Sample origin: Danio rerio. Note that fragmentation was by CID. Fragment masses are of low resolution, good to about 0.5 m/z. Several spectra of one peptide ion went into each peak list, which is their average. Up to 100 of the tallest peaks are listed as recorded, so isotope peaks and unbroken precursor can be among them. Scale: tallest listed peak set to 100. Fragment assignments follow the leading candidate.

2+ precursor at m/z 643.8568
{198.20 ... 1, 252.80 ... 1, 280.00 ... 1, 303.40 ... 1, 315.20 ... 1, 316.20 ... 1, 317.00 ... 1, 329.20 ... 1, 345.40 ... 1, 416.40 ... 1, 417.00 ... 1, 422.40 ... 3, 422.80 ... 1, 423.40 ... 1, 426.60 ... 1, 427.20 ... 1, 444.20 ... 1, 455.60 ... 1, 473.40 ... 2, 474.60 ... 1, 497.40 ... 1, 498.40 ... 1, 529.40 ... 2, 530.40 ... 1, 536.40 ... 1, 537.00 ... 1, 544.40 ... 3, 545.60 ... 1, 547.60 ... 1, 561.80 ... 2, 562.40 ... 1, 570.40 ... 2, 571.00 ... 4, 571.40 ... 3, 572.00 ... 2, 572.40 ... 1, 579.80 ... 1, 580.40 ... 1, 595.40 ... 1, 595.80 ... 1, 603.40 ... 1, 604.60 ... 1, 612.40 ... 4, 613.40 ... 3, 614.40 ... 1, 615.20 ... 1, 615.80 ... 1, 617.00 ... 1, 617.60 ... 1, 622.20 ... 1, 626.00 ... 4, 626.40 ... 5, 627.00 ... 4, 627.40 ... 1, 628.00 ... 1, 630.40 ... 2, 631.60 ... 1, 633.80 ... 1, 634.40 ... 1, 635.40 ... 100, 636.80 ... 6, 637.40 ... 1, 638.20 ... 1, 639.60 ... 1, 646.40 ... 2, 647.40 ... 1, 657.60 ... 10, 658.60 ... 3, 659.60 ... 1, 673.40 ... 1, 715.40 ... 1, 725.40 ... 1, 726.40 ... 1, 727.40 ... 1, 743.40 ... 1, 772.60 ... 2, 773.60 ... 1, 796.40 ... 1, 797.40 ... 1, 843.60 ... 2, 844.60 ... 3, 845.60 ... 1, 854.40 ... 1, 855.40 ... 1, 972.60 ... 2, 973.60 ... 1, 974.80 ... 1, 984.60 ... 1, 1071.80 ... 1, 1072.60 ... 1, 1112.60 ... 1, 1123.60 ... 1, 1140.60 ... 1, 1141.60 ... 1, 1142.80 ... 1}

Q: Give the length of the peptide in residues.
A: Number of residues: 12.

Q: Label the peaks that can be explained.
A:
y_4 473.40
y_5 +A 544.40
y_6 +I 657.60
y_7 +D 772.60
y_8 +A 843.60
y_8²⁺ 422.40
y_9 +E 972.60
b_6-H2O 612.40
y_5 isotope 545.60
y_6 isotope 658.60
y_7 isotope 773.60
y_9 isotope 973.60

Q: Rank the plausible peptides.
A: QSVEADIAGLRK (confidence 0.99)

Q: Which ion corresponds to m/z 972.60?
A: m/z 972.60 is assigned as y_9, that is, the last 9 residues (EADIAGLRK), charge 1+.

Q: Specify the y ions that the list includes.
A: y4, y5, y6, y7, y8 and y9.